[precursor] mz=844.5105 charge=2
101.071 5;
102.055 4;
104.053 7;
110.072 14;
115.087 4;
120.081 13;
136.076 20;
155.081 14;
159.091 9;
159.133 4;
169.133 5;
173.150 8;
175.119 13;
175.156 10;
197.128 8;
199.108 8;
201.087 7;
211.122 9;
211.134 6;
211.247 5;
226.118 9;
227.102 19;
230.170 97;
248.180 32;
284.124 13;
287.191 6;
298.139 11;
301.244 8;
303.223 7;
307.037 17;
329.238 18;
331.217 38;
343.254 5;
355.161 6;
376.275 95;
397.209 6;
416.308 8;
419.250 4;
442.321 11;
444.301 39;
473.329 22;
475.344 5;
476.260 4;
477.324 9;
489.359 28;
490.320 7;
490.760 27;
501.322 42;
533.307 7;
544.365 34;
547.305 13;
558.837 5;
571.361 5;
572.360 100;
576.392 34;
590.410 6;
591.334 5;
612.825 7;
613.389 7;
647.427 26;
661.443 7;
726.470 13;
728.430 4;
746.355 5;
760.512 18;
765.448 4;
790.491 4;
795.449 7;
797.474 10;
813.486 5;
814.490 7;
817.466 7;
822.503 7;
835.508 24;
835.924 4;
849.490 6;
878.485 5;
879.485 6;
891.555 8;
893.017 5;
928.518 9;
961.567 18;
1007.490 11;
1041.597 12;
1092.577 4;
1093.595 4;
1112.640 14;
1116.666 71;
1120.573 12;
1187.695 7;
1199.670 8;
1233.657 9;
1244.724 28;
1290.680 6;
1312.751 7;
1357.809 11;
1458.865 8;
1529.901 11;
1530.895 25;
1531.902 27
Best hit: (tmt)-TLGAPQMLASLK(tmt)
Confidence: secure
Also possible: n/a
Elemental formula: C70[13C]8H136N16[15N]2O20S | Precursor mass error: -2.6 ppm | Intensity explained: 56% | Cleavages seen: 10 of 11 | Precursor neutral mass: 1687.006 Da
Ions assigned: imm Q = 101.071, imm M = 104.053, PQ internal = 226.118, tag ion = 230.170, a1 = 303.223, b1 = 331.217, y1 = 376.275, a2 = 416.308, b2 = 444.301, a3 = 473.329, y2 = 489.359, b3 = 501.322, a4 = 544.365, y8++ = 558.837, b4 = 572.360, y3 = 576.392, y4 = 647.427, y5 = 760.512, b6 = 797.474, precursor-H2O++ = 835.508, y6 = 891.555, b7 = 928.518, b8 = 1041.597, b9 = 1112.640, y8 = 1116.666, y9 = 1187.695, b10 = 1199.670, y10 = 1244.724, b11 = 1312.751, y11 = 1357.809

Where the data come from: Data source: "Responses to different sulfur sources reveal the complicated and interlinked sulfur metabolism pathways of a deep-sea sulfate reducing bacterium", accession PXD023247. Species: Oceanidesulfovibrio marinus. Conditions of this sample: run type: fraction series; strain: CS1; material: cells. Protease for the digest: trypsin. Instrument and fragmentation method: Q Exactive Plus, HCD.